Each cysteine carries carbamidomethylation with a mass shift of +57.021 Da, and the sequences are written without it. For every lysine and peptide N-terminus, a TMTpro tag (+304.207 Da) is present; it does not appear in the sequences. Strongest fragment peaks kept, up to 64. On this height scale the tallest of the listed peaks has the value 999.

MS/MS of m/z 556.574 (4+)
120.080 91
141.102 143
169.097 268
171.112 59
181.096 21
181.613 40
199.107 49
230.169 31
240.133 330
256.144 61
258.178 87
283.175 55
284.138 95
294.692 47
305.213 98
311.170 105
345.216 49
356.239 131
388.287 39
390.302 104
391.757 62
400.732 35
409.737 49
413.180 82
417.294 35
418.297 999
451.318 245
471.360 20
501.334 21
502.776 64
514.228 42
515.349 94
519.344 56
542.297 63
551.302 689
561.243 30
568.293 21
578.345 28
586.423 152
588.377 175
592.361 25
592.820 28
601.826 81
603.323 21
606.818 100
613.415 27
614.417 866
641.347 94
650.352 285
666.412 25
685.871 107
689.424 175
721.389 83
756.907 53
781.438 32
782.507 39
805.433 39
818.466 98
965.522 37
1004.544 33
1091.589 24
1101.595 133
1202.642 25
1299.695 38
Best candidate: LPVPAAAPTPWETHK, very high, 99%
Modifications: only the fixed ones; Molecular formula: C92[13C]14H165N21[15N]4O26; Calculated mass: 2222.2709 Da; Backbone bonds with an ion: 14 of 14; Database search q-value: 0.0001; Source protein: Transducin beta-like protein 3 (TBL3, Q12788); Position in protein: 790-804; Taxon: Homo sapiens; Residues the ladder does not order: none
Peak annotations:
| m/z | ion |
|---|---|
| 141.102 | PA-28 internal |
| 169.097 | PA internal |
| 171.112 | PT-28 internal |
| 181.096 | PT-18 internal |
| 199.107 | PT internal |
| 240.133 | PAA internal |
| 256.144 | PW-28 internal |
| 284.138 | PW internal |
| 294.692 | y2^2 |
| 305.213 | tag ion |
| 311.170 | PAAA internal |
| 345.216 | y3^2 |
| 390.302 | a1 |
| 400.732 | y4-18^2 |
| 409.737 | y4^2 |
| 413.180 | PWE internal |
| 418.297 | b1 |
| 451.318 | y1 |
| 502.776 | y5^2 |
| 514.228 | TPWE internal |
| 515.349 | b2 |
| 542.297 | y6-18^2 |
| 551.302 | y6^2 |
| 586.423 | a3 |
| 588.377 | y2 |
| 592.820 | y7-18^2 |
| 601.826 | y7^2 |
| 614.417 | b3 |
| 641.347 | y8-18^2 |
| 650.352 | y8^2 |
| 685.871 | y9^2 |
| 689.424 | y3 |
| 721.389 | y10^2 |
| 756.907 | y11^2 |
| 782.507 | b5 |
| 805.433 | y12^2 |
| 818.466 | y4 |
| 1004.544 | y5 |
| 1101.595 | y6 |
| 1202.642 | y7 |
| 1299.695 | y8 |

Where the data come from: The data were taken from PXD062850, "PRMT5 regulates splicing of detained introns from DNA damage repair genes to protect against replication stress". Sample origin: Homo sapiens. Peptides were generated by digestion with trypsin. Instrument: Orbitrap Eclipse; fragmentation: HCD.